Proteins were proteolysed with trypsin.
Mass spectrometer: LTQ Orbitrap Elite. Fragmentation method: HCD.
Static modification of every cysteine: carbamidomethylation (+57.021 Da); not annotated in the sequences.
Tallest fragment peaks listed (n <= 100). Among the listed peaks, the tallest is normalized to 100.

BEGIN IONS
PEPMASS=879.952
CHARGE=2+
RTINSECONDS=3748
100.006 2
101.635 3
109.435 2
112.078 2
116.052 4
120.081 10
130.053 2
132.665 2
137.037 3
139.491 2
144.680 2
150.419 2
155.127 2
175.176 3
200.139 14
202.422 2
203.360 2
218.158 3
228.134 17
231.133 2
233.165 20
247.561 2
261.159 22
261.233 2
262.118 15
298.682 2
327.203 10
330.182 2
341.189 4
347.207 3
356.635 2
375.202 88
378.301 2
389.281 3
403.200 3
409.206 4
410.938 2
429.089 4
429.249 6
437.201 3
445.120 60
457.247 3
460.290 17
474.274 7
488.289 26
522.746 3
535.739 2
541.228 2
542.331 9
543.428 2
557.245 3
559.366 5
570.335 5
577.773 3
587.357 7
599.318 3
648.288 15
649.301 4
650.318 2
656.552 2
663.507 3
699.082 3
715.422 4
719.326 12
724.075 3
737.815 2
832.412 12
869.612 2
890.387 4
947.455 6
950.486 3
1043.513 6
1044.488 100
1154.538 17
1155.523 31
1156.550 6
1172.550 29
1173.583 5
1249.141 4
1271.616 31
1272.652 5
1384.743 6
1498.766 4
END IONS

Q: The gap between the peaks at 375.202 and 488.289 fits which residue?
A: A difference of 113.087 is observed; it matches leucine or isoleucine (L/I), residue mass 113.084.

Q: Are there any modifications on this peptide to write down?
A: Yes, report a heavy SILAC label on K15.

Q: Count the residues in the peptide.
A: 15 residues in total.

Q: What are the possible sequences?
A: LFNLVQPDIACFGEK[Label:13C(6)15N(2)]
P(correct): 0.99

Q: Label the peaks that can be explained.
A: y1 (155.127), y3 (341.189), y5 (648.288), y6 (719.326), y7 (832.412), y9 (1044.488), y9^2 (522.746), y10 (1172.550), y11 (1271.616), b2 (261.159), b3 (375.202), b4 (488.289), b5 (587.357), b6 (715.422), y10-H2O (1154.538), y10-NH3 (1155.523), y10-H2O^2 (577.773), b5-NH3 (570.335), a2 (233.165), a3 (347.207), a4 (460.290), int. NL-CO (200.139), int. NL (228.134), int. FN (262.118), int. NLV (327.203), int. FNLV (474.274), imm(F) (120.081)

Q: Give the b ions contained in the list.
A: b2, b3, b4, b5 and b6.